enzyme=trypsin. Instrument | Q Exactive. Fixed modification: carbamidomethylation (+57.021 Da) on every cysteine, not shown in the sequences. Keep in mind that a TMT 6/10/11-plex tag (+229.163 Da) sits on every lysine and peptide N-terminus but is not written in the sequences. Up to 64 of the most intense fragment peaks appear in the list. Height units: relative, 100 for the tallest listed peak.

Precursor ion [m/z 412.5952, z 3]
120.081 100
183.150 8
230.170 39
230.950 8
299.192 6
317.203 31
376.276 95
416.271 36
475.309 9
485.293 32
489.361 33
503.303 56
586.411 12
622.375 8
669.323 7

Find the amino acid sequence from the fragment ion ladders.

At charge 3+, a precursor m/z of 412.5952 gives a neutral mass of 1234.764 Da.

y series, read from the C-terminus, beginning at water plus a proton (19.018):
y1 376.276: +357.258 = K(+229.16)
y2 489.361: +113.085 = L/I
y3 586.411: +97.050 = P
Remaining mass between the last y ion and MH+: 649.36 = a gap (residues unknown)

From a start of one proton (1.007), the b ions read from the N-terminal end:
b1 317.203: +316.196 = S with the terminal +229.16
b2 416.271: +99.068 = V
b3 503.303: +87.032 = S

Across the two ladders, b 503.303 to the complement of y 586.411: 147.06 = F

The peptide matched here is SVSFPIK; its mass is calculated as 1234.769 Da. These steps cannot tell L from I.

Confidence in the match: secure
Assigned peaks: 376.276 is y1, 489.361 is y2, 586.411 is y3, 317.203 is b1, 416.271 is b2, 503.303 is b3, 485.293 is b3-H2O, 475.309 is a3, 120.081 is immonium F, 230.170 is intact tag